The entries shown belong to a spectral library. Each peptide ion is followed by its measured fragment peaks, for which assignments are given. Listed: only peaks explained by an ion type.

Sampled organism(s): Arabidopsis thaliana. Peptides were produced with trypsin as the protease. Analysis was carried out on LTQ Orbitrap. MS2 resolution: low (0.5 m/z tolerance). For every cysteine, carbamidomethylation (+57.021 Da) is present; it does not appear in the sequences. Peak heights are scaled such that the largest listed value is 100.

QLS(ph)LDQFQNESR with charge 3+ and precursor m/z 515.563
262.28	14	y2
317.22	16	y5(2+)
383.14	11	b6(2+)
390.65	32	y6(2+)
391.29	23	y3
447.75	16	b7-H2O(2+)
456.66	24	b7(2+)
488.21	14	y4-NH3
504.35	28	b4-H2O
505.29	100	y4
506.35	22	y4+i
569.09	9	y9(2+) or b9-H2O(2+)
577.95	6	b9(2+)
616.37	9	y5-NH3
633.27	60	y5
634.33	10	y5+i
637.17	9	b5 or b11-H3PO4(2+)
642.41	12	b10(2+)
667.34	18	b6-H3PO4
765.16	55	b6
766.22	9	b6+i
780.37	8	y6
781.45	3	y6+i
Conf.: high